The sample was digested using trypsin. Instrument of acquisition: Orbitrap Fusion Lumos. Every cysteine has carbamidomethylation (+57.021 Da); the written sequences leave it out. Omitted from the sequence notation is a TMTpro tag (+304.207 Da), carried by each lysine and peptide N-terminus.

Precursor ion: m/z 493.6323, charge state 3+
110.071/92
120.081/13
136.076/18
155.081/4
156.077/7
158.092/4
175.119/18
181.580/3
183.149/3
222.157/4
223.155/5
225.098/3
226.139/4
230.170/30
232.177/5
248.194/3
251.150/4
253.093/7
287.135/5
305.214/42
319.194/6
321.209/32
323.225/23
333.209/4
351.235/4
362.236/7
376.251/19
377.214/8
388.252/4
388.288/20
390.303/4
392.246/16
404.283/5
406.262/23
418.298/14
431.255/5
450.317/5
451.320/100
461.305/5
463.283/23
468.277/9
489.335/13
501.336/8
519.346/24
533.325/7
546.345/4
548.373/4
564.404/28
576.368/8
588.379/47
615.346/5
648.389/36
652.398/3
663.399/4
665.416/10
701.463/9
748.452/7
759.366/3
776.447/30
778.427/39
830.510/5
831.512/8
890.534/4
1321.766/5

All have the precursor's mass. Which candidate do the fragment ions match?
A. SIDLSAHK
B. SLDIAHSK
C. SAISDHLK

Answer: C
Count the b and y ions that match: 3 for A, 2 for B and 9 for C.

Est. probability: 0.99
Assigned peaks: y1 = 451.320, imm. H = 110.071, tag ion = 305.214, b5 = 778.427, y2 = 564.404, b2 = 463.283, b1 = 392.246, y3 = 701.463, b3 = 576.368, b4 = 663.399, a3 = 548.373, y3^2+ = 351.235